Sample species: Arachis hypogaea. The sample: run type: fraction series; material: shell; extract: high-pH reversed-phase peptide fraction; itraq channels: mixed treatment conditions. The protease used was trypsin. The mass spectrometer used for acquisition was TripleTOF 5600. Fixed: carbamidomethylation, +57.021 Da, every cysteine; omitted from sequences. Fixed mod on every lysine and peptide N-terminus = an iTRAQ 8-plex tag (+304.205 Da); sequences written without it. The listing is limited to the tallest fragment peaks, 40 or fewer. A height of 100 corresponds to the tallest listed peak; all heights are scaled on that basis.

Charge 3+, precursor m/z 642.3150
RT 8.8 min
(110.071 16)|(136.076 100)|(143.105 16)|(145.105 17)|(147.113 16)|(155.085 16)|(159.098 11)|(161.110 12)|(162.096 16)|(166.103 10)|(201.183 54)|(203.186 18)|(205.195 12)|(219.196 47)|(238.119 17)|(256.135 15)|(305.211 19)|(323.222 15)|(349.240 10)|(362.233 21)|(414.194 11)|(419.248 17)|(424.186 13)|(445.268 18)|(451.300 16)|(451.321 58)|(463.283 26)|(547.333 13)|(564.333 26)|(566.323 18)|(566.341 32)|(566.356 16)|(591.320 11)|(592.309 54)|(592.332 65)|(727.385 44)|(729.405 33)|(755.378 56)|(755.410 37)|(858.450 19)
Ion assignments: 136.076 [imm. Y], 305.211 [tag ion], 362.233 [b1], 445.268 [b2-H2O], 451.321 [y1], 463.283 [b2], 564.333 [a3], 566.341 [y2], 592.332 [b3], 729.405 [y3], 755.378 [b4], 858.450 [y4]
Proposed peptides:
  GTEYPGTGEYDK: very high
PTMs: only the fixed ones
Mass error: -23.0 ppm
Intensity explained: 45%
Bonds covered: 8 of 11
Organism: Arachis hypogaea
Measured neutral mass: 1923.923 Da
Order not fixed by the main ion series: P5-G8